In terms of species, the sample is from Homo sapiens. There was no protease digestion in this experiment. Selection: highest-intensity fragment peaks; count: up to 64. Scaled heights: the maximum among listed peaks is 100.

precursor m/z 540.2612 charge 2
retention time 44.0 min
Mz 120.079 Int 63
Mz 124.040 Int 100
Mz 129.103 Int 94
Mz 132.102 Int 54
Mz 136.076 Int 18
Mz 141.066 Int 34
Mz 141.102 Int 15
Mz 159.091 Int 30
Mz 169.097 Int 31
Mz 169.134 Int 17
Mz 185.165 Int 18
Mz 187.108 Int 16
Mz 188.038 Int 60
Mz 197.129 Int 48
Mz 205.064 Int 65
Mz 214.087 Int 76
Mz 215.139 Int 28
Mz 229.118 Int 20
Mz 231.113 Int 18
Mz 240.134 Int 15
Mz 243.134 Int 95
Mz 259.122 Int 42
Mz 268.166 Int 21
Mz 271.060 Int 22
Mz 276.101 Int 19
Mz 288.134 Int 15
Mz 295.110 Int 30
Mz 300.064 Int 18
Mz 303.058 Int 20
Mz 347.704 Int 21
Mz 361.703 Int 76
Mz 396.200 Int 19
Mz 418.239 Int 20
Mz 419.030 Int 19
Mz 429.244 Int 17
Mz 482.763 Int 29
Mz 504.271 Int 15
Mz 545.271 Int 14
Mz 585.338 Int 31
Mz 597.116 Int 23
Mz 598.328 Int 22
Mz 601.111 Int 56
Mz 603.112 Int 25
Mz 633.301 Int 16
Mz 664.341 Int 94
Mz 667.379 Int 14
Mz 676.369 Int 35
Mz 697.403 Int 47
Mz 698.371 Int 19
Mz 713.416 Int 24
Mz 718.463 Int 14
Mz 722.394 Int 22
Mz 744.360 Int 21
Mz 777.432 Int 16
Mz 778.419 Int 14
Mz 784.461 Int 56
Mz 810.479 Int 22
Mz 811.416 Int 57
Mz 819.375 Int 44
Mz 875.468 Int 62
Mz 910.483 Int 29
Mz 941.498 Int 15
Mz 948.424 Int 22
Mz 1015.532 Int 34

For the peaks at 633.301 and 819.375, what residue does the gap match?
With a residue mass of 186.079, tryptophan (W) matches the gap of 186.074.

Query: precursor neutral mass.
Computed: 1078.508 Da. Method: (m/z − 1.00728) × 2.

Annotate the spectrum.
y1 (132.102); b2-CH4SO (141.066); imm W (159.091); b2 (205.064); y2-H2O (243.134); b3 (276.101); int AQKT (429.244); int KTWE (545.271); b6 (633.301); y5 (676.369); b7 (819.375); y7 (875.468); b8 (948.424)

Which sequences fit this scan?
1. GM[Oxidation]AQKTWEL (0.99)

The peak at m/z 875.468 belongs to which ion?
m/z 875.468 is due to y7, that is, the last 7 residues (AQKTWEL), charge 1+.

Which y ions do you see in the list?
y1, y5 and y7.